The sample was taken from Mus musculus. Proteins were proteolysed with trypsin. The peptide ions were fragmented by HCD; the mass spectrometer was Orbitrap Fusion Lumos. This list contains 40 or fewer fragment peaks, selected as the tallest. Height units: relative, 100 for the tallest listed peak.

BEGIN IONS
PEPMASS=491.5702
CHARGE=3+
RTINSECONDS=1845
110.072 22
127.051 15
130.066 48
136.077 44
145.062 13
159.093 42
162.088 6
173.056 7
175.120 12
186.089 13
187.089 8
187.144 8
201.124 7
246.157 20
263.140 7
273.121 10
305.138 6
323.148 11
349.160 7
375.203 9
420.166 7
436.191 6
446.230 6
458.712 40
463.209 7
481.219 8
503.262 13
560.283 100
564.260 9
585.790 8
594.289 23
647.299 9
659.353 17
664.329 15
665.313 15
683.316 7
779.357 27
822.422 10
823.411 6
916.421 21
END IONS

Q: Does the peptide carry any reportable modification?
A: The answer is no.

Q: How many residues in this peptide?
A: Peptide length = 13 residues.

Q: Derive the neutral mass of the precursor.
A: 1471.689 Da, calculated as (m/z − 1.00728) × 3.

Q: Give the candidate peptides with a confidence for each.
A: GDLGTIHDMNRPF, 0.99

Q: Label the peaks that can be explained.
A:
458.712	y(7)^2
779.357	y(6)
594.289	y(10)^2
110.072	immonium H
916.421	y(7)
664.329	y(5)
145.062	a(2)
647.299	y(5)-NH3
263.140	y(2)
173.056	b(2)

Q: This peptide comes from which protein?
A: Transforming growth factor beta-1 proprotein (Tgfb1, P04202), residues 245 to 257.

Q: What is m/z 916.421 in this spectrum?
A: m/z: 916.421 | Ion: y(7) | Description: the last 7 residues (HDMNRPF), charge 1+